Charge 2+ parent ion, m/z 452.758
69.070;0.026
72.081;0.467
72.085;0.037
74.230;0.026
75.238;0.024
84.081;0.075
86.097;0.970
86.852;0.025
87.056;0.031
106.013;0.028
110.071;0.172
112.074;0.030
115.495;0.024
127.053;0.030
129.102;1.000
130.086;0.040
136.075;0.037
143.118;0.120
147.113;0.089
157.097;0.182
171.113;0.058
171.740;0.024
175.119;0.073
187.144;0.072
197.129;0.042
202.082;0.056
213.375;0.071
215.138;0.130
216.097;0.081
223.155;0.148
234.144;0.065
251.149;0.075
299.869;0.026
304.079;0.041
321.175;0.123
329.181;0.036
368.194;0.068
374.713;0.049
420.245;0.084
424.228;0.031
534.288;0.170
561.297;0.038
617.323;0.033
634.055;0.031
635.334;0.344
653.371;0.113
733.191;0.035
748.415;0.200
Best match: GVITNVSSK
How sure: confident
Matched intensity: 75%
Backbone bonds with an ion: 7 of 8
Precursor neutral mass: 903.501 Da
Order taken from the database: G1-V2
Interpreted peaks:
mz,ion
147.11,y1
234.14,y2
321.18,y3
420.25,y4
534.29,y5
635.33,y6
748.42,y7
374.71,y7²⁺
157.10,b2
130.09,y1-NH3
617.32,y6-H2O
129.10,a2
187.14,int(IT-CO)
197.13,int(IT-H2O)
215.14,int(IT)
216.10,int(TN)
329.18,int(ITN)
72.08,V immonium
84.08,K-NH3 immonium
86.10,L/I immonium
87.06,N immonium

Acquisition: Sample species: Maribacter sp. MAR_2009_72. The study asks how particle-associated Maribacter strains degrade laminarin without a canonical polysaccharide utilization locus. Maribacter sp. MAR_2009_72 was grown on limiting casamino acids alone or with added laminarin, glucose or galactose, in triplicate cultures, and whole-cell proteomes were compared. Sample details: strain: MAR_2009_72 (DSM 29384); material: cells; medium: HaHa_100V with 0.3 g/L casamino acids; treatment: galactose; dose: 2 g/L; time: harvest at OD600 0.25. The digest was prepared with trypsin. The mass spectrometer used was Q Exactive HF, with HCD as the fragmentation method.